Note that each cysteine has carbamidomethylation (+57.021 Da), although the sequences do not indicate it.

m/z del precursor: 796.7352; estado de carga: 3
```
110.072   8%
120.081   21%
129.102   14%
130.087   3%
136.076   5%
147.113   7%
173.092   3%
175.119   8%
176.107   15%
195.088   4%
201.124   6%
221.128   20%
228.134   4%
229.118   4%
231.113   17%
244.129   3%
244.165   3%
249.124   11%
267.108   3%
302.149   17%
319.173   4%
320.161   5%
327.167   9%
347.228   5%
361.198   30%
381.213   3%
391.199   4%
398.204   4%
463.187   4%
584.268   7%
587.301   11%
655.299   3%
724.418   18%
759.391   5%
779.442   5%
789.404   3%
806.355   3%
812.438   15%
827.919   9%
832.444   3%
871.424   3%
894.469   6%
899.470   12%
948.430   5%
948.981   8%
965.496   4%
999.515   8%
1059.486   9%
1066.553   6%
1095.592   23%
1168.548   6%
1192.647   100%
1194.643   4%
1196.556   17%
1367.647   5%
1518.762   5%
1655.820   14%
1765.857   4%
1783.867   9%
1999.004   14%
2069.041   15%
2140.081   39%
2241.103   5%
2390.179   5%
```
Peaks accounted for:
- 175.119: y1 +R
- 361.198: y2 +W
- 587.301: y4 +PE
- 812.438: y6 +PK
- 899.470: y7 +S
- 1095.592: y9 +PV
- 1192.647: y10 +P
- 759.391: y13 2+ +GMH
- 827.919: y14 2+ +H
- 1783.867: y15 +E
- 948.981: y16 2+ +L
- 999.515: y17 2+ +T
- 2069.041: y18 +A
- 2140.081: y19 +A
- 2241.103: y20 +T
- 249.124: b2 +FT
- 320.161: b3 +A
- 391.199: b4 +A
- 871.424: b8
- 1059.486: b10 +GM
- 1196.556: b11 +H
- 398.204: y6-NH3 2+
- 1765.857: y15-H2O
- 231.113: b2-H2O
- 302.149: b3-H2O
- 1655.820: b16-H2O
- 221.128: a2
- 173.092: internal-TA
- 195.088: internal-HG
- 244.129: internal-TAA
- 267.108: internal-EH
- 381.213: internal-PPVS
- 463.187: internal-HGMH
- 110.072: imm(H)
- 120.081: imm(F)
Call: FTAATLEHGMHPPVSPKPEWR
Probability: 0.99
Mods: none
Monoisotopic mass: 2387.1845 Da
Mass error: -0.3 ppm
Cleavages seen: 16 of 20
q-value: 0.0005
From protein: phosphoenolpyruvate carboxylase (LOC100836533, A0A0Q3JKL5)
Position in protein: 726-746
Protein's organism: Brachypodium distachyon
Residues the ladder does not order: G9-M10, P13-V14, P16-K17, P18-E19

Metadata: The biological material was derived from Brachypodium distachyon. Sample conditions: material: leaf; health: healthy; extract: co-immunoprecipitation eluate, in-gel trypsin digest. Proteins were subjected to digestion with trypsin. Instrument | Q Exactive HF. Fragments with a clear isotope pattern were recalculated as singly charged ions.